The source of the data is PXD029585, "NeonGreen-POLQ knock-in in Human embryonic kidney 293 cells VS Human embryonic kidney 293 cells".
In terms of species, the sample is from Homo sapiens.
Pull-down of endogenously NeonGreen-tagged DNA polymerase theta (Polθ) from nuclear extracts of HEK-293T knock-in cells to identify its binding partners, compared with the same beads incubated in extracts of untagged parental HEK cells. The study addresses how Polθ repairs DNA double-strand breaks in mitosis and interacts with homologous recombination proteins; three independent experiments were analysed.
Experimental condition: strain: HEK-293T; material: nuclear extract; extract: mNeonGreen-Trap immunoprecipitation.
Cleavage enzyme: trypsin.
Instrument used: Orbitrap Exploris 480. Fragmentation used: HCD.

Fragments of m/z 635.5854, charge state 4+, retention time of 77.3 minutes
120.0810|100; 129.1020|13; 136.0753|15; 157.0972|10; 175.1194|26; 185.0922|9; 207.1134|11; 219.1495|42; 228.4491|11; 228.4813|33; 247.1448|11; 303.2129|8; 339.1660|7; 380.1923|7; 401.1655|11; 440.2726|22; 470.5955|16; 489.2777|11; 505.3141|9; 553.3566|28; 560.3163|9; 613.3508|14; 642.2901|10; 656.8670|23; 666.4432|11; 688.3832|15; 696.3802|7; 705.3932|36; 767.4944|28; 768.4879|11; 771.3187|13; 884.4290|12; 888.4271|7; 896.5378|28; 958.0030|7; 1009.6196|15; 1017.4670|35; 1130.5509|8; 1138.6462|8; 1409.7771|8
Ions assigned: 120.08 -> immonium F, 157.10 -> internal PS-CO, 175.12 -> y1, 185.09 -> internal PS, 219.15 -> a2, 247.14 -> b2, 303.21 -> y2, 380.19 -> internal ELH, 401.17 -> internal PSSE, 440.27 -> y3, 470.60 -> y12(3+), 489.28 -> b4, 505.31 -> y8(2+), 553.36 -> y4, 613.35 -> y10(2+), 656.87 -> y11(2+), 666.44 -> y5, 696.38 -> y12-H2O(2+), 705.39 -> y12(2+), 767.49 -> y6, 888.43 -> b7, 896.54 -> y7, 1009.62 -> y8, 1017.47 -> b8, 1130.55 -> b9, 1138.65 -> y9, 1409.78 -> y12
Plausible peptides:
- FVELHFDELPSSELETILHKR, probability 99%
PTMs: none
Molecular formula: C116H179N29O35
Calculated mass: 2538.3118 Da
Share of listed intensity explained: 76%
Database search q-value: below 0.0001
Taxon: Homo sapiens
Neutral mass: 2538.312 Da
Residues the ladder does not order: F1-V2, E3-L4, H5-D7